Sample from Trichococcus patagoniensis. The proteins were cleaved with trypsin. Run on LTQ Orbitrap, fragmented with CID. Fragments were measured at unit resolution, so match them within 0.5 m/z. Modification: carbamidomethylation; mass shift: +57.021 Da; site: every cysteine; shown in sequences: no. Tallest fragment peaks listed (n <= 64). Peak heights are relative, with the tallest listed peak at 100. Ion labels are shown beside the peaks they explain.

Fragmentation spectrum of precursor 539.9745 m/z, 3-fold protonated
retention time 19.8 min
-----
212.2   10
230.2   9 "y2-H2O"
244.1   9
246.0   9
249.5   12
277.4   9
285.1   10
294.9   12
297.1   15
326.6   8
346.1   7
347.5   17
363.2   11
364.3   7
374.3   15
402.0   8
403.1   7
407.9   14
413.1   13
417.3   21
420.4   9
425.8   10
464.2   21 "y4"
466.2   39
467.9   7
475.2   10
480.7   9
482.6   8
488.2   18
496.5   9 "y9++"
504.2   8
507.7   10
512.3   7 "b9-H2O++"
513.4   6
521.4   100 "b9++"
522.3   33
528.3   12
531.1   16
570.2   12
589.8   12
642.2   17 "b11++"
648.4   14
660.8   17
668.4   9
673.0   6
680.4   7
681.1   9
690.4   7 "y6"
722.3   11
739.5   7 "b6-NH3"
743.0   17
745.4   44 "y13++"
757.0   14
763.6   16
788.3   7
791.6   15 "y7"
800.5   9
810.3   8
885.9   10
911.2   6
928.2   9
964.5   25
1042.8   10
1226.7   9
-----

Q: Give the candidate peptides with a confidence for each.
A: KQIKEEATLLESTK (99%)

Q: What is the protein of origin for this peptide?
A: Nicotinate phosphoribosyltransferase (C8U37_106171, A0A2T5IMK1), residues 481 to 494.

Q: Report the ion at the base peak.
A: Identity of m/z 521.4: b9++ - the first 9 residues (KQIKEEATL), charge 2+.

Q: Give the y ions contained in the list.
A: y4, y6, y7, y9 and y13.